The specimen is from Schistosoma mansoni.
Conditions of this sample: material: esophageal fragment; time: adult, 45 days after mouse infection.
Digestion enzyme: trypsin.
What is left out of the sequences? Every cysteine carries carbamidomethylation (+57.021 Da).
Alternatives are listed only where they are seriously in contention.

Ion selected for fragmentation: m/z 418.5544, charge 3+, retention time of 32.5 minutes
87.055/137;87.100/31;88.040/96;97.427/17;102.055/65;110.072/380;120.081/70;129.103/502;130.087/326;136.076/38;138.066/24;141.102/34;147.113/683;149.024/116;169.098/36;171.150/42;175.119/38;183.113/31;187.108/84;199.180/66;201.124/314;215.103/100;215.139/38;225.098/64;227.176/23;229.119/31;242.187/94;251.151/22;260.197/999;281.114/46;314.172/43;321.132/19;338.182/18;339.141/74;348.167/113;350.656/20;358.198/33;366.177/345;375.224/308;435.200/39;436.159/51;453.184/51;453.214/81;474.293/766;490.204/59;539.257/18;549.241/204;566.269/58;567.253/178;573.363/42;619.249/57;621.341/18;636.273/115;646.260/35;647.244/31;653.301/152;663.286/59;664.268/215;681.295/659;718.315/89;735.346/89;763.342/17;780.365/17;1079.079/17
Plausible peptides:
1) DLHSNNVVDIK | 99%
Modified residues: none; Elemental formula: C53H88N16O19; Explained intensity: 84%; Bonds covered: 9 of 10; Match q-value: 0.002; Neutral mass: 1252.641 Da; Peptide ends: one end was not made by the enzyme
Peak identities: y1+ = 147.113 | y2+ = 260.197 | y3+ = 375.224 | y4+ = 474.293 | y5+ = 573.363 | b2+ = 229.119 | b3+ = 366.177 | b4+ = 453.214 | b5+ = 567.253 | b6+ = 681.295 | b7+ = 780.365 | y1-H2O+ = 129.103 | y1-NH3+ = 130.087 | y2-H2O+ = 242.187 | y3-NH3+ = 358.198 | b3-H2O+ = 348.167 | b4-H2O+ = 435.200 | b5-H2O+ = 549.241 | b6-H2O+ = 663.286 | b6-NH3+ = 664.268 | b7-NH3+ = 763.342 | a1+ = 88.040 | a2+ = 201.124 | a3+ = 338.182 | a5+ = 539.257 | a6+ = 653.301 | int(VD-CO) = 187.108 | int(VD) = 215.103 | int(HS) = 225.098 | int(LH) = 251.151 | int(VVD) = 314.172 | int(HSN-H2O) = 321.132 | int(HSN) = 339.141 | int(HSNN) = 453.184 | imm N = 87.055 | imm H = 110.072